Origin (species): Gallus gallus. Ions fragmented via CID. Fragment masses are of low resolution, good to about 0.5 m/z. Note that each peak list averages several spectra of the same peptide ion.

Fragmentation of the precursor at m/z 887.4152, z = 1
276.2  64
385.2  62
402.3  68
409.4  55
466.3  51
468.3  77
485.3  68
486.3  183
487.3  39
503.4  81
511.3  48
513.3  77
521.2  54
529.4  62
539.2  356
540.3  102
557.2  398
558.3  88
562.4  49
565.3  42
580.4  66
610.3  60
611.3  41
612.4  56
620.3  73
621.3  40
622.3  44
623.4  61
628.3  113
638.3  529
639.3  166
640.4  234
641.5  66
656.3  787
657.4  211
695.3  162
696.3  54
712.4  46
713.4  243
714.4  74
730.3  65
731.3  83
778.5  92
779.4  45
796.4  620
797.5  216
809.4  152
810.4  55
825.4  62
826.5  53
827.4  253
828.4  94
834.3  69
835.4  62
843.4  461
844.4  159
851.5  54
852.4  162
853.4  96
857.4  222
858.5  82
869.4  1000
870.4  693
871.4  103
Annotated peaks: y5 at 503.4, y6 +H at 640.4, b4 at 486.3, b5 +A at 557.2, b6 +V at 656.3, b7 +G at 713.4, b5-H2O at 539.2, b6-H2O at 638.3, b7-H2O at 695.3, a6 at 628.3, precursor-H2O at 869.4, b4 isotope at 487.3, b5-H2O isotope at 540.3, b5 isotope at 558.3, b6-H2O isotope at 639.3, y6 isotope at 641.5, b6 isotope at 657.4, b7-H2O isotope at 696.3, b7 isotope at 714.4
Proposed peptides:
  SC(cam)HTAVGR 0.99
Elemental formula: C34H58N14O12S; Bond coverage: 6 of 7; Protein: Ovotransferrin (P02789); Position in protein: 472-479; Protein's organism: Gallus gallus; Stretches of unproven order: S1-C2